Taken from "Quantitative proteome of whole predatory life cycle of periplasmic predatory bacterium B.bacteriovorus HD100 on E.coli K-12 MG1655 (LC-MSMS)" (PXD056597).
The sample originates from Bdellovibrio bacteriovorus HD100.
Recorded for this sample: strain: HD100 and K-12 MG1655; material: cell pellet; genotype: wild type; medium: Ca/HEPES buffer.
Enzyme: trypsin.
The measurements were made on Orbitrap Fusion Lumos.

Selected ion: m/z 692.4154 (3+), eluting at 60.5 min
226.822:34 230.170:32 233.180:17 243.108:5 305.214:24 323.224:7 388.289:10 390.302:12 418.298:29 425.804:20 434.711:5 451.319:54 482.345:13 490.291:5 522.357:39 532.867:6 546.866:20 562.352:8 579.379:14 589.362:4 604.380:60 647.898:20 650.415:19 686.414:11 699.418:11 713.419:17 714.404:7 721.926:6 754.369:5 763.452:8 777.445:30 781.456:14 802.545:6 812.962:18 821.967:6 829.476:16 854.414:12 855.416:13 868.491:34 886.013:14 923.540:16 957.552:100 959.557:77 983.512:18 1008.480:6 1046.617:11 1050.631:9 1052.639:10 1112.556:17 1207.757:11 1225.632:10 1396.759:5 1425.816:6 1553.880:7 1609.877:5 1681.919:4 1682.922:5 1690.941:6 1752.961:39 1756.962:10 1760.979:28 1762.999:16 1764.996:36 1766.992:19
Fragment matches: 451.319: y1 +K[+304.2071], 522.357: y2 +A, 650.415: y3 +Q, 781.456: y4 +M, 868.491: y5 +S, 983.512: y6 +D, 1112.556: y7 +E, 1225.632: y8 +I, 829.476: y9²⁺ +K[+304.2071], 418.298: b1 +[+304.2071]-I, 425.804: b2²⁺ +K[+304.2071], 482.345: b3²⁺ +I, 546.866: b4²⁺ +E, 1207.757: b5 +D, 604.380: b5²⁺, 647.898: b6²⁺ +S, 1425.816: b7 +M, 713.419: b7²⁺, 1553.880: b8 +Q, 777.445: b8²⁺, 812.962: b9²⁺ +A, 390.302: a1, 686.414: p-H2O³⁺, 305.214: cleaved tag
Top hit: [+304.2071]-IK[+304.2071]IEDSMQAK[+304.2071] [0.99]
Mods: a TMTpro tag on the N-terminus, a TMTpro tag on K2 and a TMTpro tag on K10
Mass error: -1.6 ppm
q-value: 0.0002
Precursor neutral mass: 2074.224 Da
Order not fixed by the main ion series: none